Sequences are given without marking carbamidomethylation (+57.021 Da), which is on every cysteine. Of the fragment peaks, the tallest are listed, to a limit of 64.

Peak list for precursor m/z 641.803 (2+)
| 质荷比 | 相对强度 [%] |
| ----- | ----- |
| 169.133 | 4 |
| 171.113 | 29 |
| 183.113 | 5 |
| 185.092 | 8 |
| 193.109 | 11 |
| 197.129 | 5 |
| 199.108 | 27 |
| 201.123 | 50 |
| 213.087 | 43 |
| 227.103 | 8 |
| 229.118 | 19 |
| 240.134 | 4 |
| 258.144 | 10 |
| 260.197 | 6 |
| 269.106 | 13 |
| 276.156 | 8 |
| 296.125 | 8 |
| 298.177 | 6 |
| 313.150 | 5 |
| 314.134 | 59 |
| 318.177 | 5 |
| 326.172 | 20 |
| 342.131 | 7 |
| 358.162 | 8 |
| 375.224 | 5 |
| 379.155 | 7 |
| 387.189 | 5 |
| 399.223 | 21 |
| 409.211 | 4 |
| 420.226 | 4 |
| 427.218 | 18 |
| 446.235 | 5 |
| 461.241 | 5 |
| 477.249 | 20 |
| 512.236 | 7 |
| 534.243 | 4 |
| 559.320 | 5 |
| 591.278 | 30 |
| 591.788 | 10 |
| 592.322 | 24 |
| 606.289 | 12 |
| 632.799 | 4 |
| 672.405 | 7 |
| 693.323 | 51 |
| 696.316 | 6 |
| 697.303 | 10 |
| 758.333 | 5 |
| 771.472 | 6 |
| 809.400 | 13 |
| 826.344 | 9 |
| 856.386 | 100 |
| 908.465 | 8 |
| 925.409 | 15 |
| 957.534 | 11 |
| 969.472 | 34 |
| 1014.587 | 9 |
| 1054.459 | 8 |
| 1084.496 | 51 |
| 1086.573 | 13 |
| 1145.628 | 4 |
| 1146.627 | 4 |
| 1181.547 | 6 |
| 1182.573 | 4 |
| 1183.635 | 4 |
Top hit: TPDIYSEGCIK (confidence 99%)
Modified residues: only the fixed ones | Molecular formula: C55H87N13O20S | Theoretical neutral mass: 1281.5911 Da | Bonds covered: 9 of 10 | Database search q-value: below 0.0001 | From protein: 3-isopropylmalate dehydrogenase (leuB, O66607) | Protein positions: 332-342 | Order not shown by the fragments: I10-K11
Explained peaks: {"a2+": 171.11, "PD-CO internal": 185.09, "b2+": 199.11, "DI-CO internal": 201.12, "PD internal": 213.09, "DI internal": 229.12, "y2+": 260.20, "b3-H2O+": 296.13, "b3+": 314.13, "PDI internal": 326.17, "a4+": 399.22, "b4-H2O+": 409.21, "y3+": 420.23, "b4+": 427.22, "y4+": 477.25, "y9-NH3++": 534.24, "y10++": 591.28, "y5+": 606.29, "precursor-H2O++": 632.80, "y6+": 693.32, "y7+": 856.39, "y8+": 969.47, "y9+": 1084.50, "y10+": 1181.55}

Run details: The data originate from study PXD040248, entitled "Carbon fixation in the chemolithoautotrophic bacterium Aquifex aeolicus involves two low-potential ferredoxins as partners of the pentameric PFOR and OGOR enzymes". The analysed material came from Aquifex aeolicus. The sample was digested using trypsin. The fragmentation method was HCD, and the measurements were made on Q Exactive.